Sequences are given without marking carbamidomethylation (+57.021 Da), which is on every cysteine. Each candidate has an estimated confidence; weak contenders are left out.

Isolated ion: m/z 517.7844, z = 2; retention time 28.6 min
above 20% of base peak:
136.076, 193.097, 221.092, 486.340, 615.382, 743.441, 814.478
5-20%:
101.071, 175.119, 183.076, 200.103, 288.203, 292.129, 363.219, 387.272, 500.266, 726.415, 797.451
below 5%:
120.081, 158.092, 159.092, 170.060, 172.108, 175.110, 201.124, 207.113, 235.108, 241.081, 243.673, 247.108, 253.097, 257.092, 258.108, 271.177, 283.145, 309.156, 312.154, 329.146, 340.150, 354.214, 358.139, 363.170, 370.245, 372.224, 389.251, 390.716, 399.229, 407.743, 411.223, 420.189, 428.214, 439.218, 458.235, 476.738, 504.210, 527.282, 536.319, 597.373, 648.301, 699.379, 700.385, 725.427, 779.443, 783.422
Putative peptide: GYAQEVVIR (prob. 99%)
Explained intensity: 90%; Cleavages seen: 7 of 8; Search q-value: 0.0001; Residues whose order the peaks leave open: G1-Y2
Assignments:
- immonium Q, 101.071
- immonium Y, 136.076
- y1-NH3, 158.092
- int(AQ-CO), 172.108
- y1, 175.119
- a2, 193.097
- int(AQ), 200.103
- int(YA-CO), 207.113
- b2, 221.092
- int(YA), 235.108
- y4²⁺, 243.673
- int(QE), 258.108
- y2-NH3, 271.177
- y2, 288.203
- b3, 292.129
- int(AQE), 329.146
- y6-H2O²⁺, 363.219
- y3-NH3, 370.245
- y6²⁺, 372.224
- y3, 387.272
- y7-NH3²⁺, 399.229
- y7²⁺, 407.743
- b4, 420.189
- int(AQEV), 428.214
- y4, 486.340
- y5-H2O, 597.373
- y5, 615.382
- b6, 648.301
- y6-H2O, 725.427
- y6-NH3, 726.415
- y6, 743.441
- y7-NH3, 797.451
- y7, 814.478

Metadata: The proteins underwent trypsin digestion. Acquisition details: instrument Orbitrap Exploris 480, fragmentation HCD.